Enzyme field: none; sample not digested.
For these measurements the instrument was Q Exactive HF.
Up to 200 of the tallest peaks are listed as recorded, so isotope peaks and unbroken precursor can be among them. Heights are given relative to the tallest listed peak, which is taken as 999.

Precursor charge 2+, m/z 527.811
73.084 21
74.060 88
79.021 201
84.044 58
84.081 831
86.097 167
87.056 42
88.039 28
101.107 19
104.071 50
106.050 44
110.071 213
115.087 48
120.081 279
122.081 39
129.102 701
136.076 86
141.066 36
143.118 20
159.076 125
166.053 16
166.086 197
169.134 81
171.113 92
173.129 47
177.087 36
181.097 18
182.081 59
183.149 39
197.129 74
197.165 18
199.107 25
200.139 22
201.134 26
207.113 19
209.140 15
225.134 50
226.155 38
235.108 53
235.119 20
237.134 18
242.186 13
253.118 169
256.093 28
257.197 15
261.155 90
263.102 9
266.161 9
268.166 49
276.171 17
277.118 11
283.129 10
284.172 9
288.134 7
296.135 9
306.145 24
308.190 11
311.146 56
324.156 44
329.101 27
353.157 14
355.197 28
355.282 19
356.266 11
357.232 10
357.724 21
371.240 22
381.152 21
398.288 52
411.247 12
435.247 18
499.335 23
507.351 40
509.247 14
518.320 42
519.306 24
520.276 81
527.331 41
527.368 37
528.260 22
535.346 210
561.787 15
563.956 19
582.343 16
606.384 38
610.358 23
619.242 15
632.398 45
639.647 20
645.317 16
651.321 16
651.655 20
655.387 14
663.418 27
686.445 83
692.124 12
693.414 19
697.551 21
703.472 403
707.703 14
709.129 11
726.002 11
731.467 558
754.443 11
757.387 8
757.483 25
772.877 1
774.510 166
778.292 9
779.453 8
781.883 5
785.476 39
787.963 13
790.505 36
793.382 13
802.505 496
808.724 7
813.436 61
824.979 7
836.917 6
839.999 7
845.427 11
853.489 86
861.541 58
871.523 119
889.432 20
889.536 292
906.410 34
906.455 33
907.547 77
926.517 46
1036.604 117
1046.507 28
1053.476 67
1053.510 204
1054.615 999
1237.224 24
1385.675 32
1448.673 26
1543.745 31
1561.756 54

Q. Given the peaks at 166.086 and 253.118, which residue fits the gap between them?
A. Between the peaks lies a gap of 87.032, matching serine (S), for which the residue mass is 87.032.

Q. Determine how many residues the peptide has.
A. Its length is 9 residues.

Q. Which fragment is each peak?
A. 166.086 y1, 253.118 y2, 324.156 y3, 520.276 y5, 813.436 y7, 926.517 y8, 242.186 b2, 398.288 b3, 535.346 b4, 632.398 b5, 731.467 b6, 802.505 b7, 889.536 b8, 235.108 y2-H2O, 306.145 y3-H2O, 518.320 b4-NH3, 308.190 b5-NH3++, 357.232 b6-H2O++, 357.724 b6-NH3++, 785.476 b7-NH3, 871.523 b8-H2O, 101.107 a1, 507.351 a4, 703.472 a6, 774.510 a7, 861.541 a8, 1054.615 precursor, 268.166 internal PVA, 355.197 internal PVAS, 84.081 immonium K-NH3, 86.097 immonium L/I, 110.071 immonium H, 120.081 immonium F

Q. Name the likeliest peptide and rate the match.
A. KIRHPVASF
Chance of being right: 0.99

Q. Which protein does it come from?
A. Golgi apparatus membrane protein TVP23 homolog B (TVP23B, Q9NYZ1, Homo sapiens), residues 30 to 38 (shared; other genes: 1).

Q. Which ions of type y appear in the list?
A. y1, y2, y3, y5, y7 and y8.

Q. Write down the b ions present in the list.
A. b2, b3, b4, b5, b6, b7 and b8.

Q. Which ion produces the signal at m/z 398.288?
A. m/z 398.288 is assigned as b3, that is, the first 3 residues (KIR), charge 1+.